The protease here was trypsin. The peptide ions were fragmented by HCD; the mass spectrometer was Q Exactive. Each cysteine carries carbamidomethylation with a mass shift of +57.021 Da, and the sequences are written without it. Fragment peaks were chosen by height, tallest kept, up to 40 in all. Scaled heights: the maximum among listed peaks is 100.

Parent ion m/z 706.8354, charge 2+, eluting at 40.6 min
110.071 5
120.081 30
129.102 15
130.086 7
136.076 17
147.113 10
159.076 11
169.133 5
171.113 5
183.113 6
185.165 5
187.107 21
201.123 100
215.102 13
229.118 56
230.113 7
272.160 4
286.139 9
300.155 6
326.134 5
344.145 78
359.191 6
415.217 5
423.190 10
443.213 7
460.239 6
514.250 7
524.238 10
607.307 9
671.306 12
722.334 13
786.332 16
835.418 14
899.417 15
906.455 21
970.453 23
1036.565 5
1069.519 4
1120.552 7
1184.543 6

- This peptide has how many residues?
  12 residues.

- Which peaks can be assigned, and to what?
  147.113 [y1 +K], 423.190 [y3 +M(ox)E], 524.238 [y4 +T], 671.306 [y5 +F], 786.332 [y6 +D], 899.417 [y7 +L], 970.453 [y8 +A], 1069.519 [y9 +V], 1184.543 [y10 +D], 229.118 [b2 +DL], 344.145 [b3 +D], 443.213 [b4 +V], 514.250 [b5 +A], 129.102 [y1-H2O], 130.086 [y1-NH3], 359.191 [y3-CH4SO], 460.239 [y4-CH4SO], 607.307 [y5-CH4SO], 722.334 [y6-CH4SO], 835.418 [y7-CH4SO], 906.455 [y8-CH4SO], 1120.552 [y10-CH4SO], 326.134 [b3-H2O], 201.123 [a2], 415.217 [a4], 171.113 [int(VA)], 187.107 [int(DV-CO)], 215.102 [int(DV)], 286.139 [int(DVA)], 300.155 [int(ALD)], 120.081 [F immonium]

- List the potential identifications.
  DLDVALDFTM(ox)EK [99%]